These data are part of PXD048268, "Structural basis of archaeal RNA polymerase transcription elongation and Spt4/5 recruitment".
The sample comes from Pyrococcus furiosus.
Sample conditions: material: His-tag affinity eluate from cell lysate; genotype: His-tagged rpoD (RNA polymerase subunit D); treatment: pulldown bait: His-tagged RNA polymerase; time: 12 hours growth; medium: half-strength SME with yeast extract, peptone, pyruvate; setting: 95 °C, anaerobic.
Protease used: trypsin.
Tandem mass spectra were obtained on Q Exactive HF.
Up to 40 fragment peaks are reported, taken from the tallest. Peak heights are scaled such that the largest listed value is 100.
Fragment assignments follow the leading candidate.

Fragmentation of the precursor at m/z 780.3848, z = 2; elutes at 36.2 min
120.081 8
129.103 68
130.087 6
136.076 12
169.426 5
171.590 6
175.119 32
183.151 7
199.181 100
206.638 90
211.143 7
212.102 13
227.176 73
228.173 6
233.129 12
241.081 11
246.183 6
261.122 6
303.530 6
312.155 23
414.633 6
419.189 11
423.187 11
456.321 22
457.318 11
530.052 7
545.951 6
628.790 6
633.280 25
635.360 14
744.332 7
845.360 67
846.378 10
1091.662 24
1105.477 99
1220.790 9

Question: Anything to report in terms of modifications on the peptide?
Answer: No reportable modification.

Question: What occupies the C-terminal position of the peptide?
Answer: Arginine [R].

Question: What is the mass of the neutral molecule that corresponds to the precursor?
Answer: 1558.755 Da, obtained as 2 × (m/z − 1.00728).

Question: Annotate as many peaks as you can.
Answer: 136.076 (immonium Y), 175.119 (y1+), 199.181 (a2+), 227.176 (b2+), 233.129 (int(PY-CO)), 261.122 (int(PY)), 312.155 (int(PDV)), 419.189 (y3+), 423.187 (y7++), 633.280 (y5+), 845.360 (y7+), 1105.477 (y9+)

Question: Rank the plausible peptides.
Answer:
- ILIDPYPDVDEDR, probability 0.99

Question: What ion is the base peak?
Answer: m/z 199.181 = a2+; the first 2 residues (IL), charge 1+, minus CO.